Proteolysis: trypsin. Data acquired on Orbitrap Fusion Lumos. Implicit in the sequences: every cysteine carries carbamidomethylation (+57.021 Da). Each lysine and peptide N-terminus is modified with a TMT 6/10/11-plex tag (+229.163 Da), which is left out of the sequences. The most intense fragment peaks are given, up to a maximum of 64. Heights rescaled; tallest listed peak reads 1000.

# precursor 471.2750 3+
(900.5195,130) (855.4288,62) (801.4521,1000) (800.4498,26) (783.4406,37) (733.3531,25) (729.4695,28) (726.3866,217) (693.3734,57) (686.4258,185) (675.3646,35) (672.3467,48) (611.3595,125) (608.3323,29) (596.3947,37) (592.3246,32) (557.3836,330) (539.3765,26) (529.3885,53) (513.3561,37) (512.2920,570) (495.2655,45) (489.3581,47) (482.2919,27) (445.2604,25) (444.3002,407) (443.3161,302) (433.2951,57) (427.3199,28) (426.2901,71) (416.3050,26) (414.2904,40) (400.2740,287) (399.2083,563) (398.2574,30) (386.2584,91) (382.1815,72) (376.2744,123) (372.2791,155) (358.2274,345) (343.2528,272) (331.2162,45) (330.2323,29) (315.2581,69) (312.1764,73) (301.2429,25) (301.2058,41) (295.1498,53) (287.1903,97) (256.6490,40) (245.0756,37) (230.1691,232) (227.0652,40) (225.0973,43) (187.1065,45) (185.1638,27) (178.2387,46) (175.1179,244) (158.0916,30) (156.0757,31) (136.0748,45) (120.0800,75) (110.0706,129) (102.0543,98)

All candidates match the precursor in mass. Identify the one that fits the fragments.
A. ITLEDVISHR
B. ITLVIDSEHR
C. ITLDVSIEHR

The peptide is ITLEDVISHR (A). Matched fragment ions of the b and y series: 14 for A, 6 for B and 6 for C.

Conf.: 99%
Peak labels: 102.0543 = imm(E); 110.0706 = imm(H); 158.0916 = y1-17; 175.1179 = y1; 225.0973 = internal SH; 227.0652 = internal ED-18; 230.1691 = cleaved tag; 245.0756 = internal ED; 256.6490 = y4^2+; 295.1498 = y2-17; 312.1764 = y2; 315.2581 = a1; 343.2528 = b1; 382.1815 = y3-17; 399.2083 = y3; 416.3050 = a2; 426.2901 = b2-18; 444.3002 = b2; 495.2655 = y4-17; 512.2920 = y4; 529.3885 = a3; 539.3765 = b3-18; 557.3836 = b3; 611.3595 = y5; 686.4258 = b4; 726.3866 = y6; 783.4406 = b5-18; 801.4521 = b5; 855.4288 = y7; 900.5195 = b6